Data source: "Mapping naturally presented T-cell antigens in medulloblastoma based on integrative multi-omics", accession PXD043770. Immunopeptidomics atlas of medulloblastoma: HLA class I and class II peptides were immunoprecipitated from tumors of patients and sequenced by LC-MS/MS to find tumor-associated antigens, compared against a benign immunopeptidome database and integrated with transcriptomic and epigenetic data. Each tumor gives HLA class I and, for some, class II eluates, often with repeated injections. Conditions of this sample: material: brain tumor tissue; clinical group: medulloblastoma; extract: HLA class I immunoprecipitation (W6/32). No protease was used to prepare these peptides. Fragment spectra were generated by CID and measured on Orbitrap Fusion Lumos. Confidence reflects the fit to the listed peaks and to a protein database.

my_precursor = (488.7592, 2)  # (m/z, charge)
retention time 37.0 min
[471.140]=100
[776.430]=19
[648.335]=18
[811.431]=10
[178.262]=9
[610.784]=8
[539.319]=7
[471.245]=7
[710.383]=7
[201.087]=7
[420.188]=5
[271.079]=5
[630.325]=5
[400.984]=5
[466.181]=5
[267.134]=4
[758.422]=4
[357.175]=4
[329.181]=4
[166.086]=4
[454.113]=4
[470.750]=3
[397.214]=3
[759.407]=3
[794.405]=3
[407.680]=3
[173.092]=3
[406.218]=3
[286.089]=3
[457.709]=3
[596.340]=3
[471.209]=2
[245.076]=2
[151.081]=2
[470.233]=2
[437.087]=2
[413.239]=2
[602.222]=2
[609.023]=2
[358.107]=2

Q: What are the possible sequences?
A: AEKPIGNTF (confidence 0.99)

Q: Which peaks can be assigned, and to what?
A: y_1 166.086; a_2 173.092; b_2 201.087; y_2 267.134; b_3 329.181; b_8-H2O++ 397.214; b_8++ 406.218; y_4-H2O 420.188; b_5 539.319; b_6 596.340; y_6-H2O 630.325; y_6 648.335; b_7 710.383; y_7-H2O 758.422; y_7-NH3 759.407; y_7 776.430; b_8-NH3 794.405; b_8 811.431